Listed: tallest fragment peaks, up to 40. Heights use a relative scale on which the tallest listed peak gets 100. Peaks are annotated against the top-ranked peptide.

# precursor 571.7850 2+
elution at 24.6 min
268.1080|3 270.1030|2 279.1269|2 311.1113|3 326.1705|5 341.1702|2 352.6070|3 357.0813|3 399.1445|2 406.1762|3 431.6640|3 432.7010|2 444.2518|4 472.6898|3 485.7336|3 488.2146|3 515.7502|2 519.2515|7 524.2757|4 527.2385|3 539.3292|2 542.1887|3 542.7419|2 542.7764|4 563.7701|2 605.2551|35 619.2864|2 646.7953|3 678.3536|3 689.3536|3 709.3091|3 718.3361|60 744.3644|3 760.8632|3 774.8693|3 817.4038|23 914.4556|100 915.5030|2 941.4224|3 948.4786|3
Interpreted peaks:
m/z 914.4556: y8
m/z 718.3361: y6
m/z 605.2551: y5
m/z 817.4038: y7
m/z 326.1705: b3
Ranking:
1) LDPVIGRDEE, probability 80%
Precursor neutral mass: 1141.555 Da

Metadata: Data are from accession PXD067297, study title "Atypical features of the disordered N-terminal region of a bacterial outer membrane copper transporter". The sample derives from Caulobacter vibrioides NA1000. Sample conditions: strain: NA1000; medium: PYE. The peptides result from digestion with trypsin. Acquisition was done on timsTOF Pro.